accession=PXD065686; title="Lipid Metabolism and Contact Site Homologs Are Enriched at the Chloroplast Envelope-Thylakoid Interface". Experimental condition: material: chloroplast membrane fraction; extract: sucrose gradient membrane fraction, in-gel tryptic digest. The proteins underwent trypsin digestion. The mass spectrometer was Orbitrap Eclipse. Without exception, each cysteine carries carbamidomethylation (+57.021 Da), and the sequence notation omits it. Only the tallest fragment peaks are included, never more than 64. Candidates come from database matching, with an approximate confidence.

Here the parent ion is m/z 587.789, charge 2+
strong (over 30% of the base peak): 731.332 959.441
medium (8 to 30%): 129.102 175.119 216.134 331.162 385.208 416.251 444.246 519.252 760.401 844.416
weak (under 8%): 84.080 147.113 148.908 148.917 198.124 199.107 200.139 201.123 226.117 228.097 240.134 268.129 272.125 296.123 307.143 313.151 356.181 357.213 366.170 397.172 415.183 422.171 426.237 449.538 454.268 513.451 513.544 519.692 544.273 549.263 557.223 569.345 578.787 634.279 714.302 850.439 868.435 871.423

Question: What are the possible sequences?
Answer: SKDIPDTQDR
Posterior probability: 99%

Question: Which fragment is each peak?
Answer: Imm-K-NH3 84.080; y1 175.119; b2-H2O 198.124; b2-NH3 199.107; b2 216.134; b3-H2O 313.151; b3 331.162; KDI internal 357.213; y6²⁺ 366.170; a4 416.251; b4-H2O 426.237; b4 444.246; KDIP internal 454.268; y4 519.252; y9²⁺ 544.273; PDTQD internal 557.223; prec-H2O²⁺ 578.787; y5 634.279; y6-NH3 714.302; y6 731.332; y7 844.416; y8 959.441